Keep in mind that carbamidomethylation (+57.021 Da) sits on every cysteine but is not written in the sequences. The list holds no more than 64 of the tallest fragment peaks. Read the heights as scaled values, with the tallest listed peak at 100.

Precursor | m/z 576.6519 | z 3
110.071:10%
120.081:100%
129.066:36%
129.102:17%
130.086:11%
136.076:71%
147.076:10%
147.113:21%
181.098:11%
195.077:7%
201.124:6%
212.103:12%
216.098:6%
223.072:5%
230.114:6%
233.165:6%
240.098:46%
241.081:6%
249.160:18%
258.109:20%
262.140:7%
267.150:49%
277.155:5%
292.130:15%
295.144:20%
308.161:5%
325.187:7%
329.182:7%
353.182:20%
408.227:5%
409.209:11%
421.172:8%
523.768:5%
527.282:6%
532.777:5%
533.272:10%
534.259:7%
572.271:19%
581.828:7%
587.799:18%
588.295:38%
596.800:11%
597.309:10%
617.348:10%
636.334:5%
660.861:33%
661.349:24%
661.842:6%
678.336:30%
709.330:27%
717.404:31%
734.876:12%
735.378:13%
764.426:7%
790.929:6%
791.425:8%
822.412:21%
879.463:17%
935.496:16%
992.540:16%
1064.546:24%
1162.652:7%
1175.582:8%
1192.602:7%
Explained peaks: 147.11 is y1; 636.33 is y5; 764.43 is y6; 879.46 is y7; 992.54 is y8; 1162.65 is y10; 581.83 is y10^2; 617.35 is y11^2; 717.40 is y13^2; 790.93 is y14^2; 295.14 is b2; 408.23 is b3; 660.86 is b12^2; 791.43 is b14^2; 129.10 is y1-H2O; 130.09 is y1-NH3; 277.16 is y2-NH3; 267.15 is a2; 216.10 is int(SAG); 329.18 is int(LSAG); 120.08 is imm. F
Top candidate: FFLSAGLIDKIDNFK
Probability correct: 99%
Modified residues: none
Molecular formula: C83H126N18O22
Intensity explained: 37%
Backbone bonds with an ion: 11 of 14
Source protein: Transmembrane protein 43 (Tmem43, Q9DBS1)
Residues: 190-204
Taxon: Mus musculus
Measured neutral mass: 1726.934 Da

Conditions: This one is from Mus musculus. Experimental condition: material: primary myoblasts; genotype: floxed control (Tnf flox); time: 2 days differentiation; extract: cytoplasmic protein fraction. Enzymatic digestion was performed using trypsin. MS/MS on Orbitrap Exploris 480, fragmentation by HCD.